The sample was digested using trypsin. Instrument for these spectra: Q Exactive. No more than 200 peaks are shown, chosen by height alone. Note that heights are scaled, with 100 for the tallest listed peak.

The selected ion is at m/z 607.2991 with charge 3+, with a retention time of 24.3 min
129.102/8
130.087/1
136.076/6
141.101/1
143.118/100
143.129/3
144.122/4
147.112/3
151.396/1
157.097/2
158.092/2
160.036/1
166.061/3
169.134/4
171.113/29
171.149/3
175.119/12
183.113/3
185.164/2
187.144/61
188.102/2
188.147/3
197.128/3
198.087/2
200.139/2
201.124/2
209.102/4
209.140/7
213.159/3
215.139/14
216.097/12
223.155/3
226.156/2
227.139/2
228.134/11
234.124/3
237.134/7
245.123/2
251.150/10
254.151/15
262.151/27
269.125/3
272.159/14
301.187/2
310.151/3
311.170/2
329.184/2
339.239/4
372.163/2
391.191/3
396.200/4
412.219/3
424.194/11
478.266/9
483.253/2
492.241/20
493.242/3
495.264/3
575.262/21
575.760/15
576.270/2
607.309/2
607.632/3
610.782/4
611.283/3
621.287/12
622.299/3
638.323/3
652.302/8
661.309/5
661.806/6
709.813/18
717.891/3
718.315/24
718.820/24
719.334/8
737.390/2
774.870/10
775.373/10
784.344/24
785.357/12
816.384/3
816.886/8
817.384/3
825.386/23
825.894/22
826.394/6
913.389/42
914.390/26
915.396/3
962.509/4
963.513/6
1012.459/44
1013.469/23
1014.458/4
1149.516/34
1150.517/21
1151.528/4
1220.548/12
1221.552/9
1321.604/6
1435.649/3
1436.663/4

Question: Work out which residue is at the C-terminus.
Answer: Arginine, i.e. R.

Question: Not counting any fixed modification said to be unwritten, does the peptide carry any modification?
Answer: No, there is none to report.

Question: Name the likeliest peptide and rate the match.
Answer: GITINTAHVEYETESR
P(correct): 0.99

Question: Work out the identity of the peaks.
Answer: a2 = 143.118 | int. IT-CO = 187.144 | y8 = 1012.459 | y7 = 913.389 | y9 = 1149.516 | b2 = 171.113 | y2 = 262.151 | y7+i = 914.390 | y12^2 = 718.315 | y6 = 784.344 | y12^2+i = 718.820 | y8+i = 1013.469 | y14^2 = 825.386 | y14^2+i = 825.894 | y9+i = 1150.517 | y9^2 = 575.262 | y4 = 492.241 | y12-NH3^2 = 709.813 | y9^2+i = 575.760 | b3-H2O = 254.151 | int. IT = 215.139 | b3 = 272.159 | y10 = 1220.548 | y1 = 175.119 | int. NT = 216.097 | y5 = 621.287 | int. NTAH = 424.194 | int. IN = 228.134 | y13^2+i = 775.373 | y13^2 = 774.870 | y10+i = 1221.552 | y11-H2O^2 = 652.302 | y14-NH3^2 = 816.886 | int. HV-CO = 209.140 | int. HV = 237.134 | y14^2+2i = 826.394 | imm. Y = 136.076 | y11^2+i = 661.806 | y11 = 1321.604 | y11^2 = 661.309 | a2+i = 144.122 | y9+2i = 1151.528 | b8-NH3^2 = 396.200 | y10^2 = 610.782 | int. AH = 209.102 | y12+i = 1436.663 | y14-NH3^2+i = 817.384 | y3 = 391.191 | y10^2+i = 611.283 | y14-H2O^2 = 816.384 | y4+i = 493.242 | y7+2i = 915.396 | int. TAH = 310.151 | int. IT-H2O = 197.128 | y12 = 1435.649 | int. IT-CO+i = 188.147 | y2-NH3 = 245.123 | int. NT-H2O = 198.087 | int. TIN = 329.184 | int. TIN-H2O = 311.170 | int. IN-CO = 200.139 | int. NT-CO = 188.102 | y1-NH3 = 158.092

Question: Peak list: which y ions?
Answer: y1, y2, y3, y4, y5, y6, y7, y8, y9, y10, y11, y12, y13 and y14.

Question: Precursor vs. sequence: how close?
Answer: Compared with the calculated m/z (607.2989), the error amounts to +0.4 ppm.

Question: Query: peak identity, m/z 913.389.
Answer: m/z 913.389 is y7: the last 7 residues (EYETESR), charge 1+.

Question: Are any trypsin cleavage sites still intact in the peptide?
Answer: Count: 0.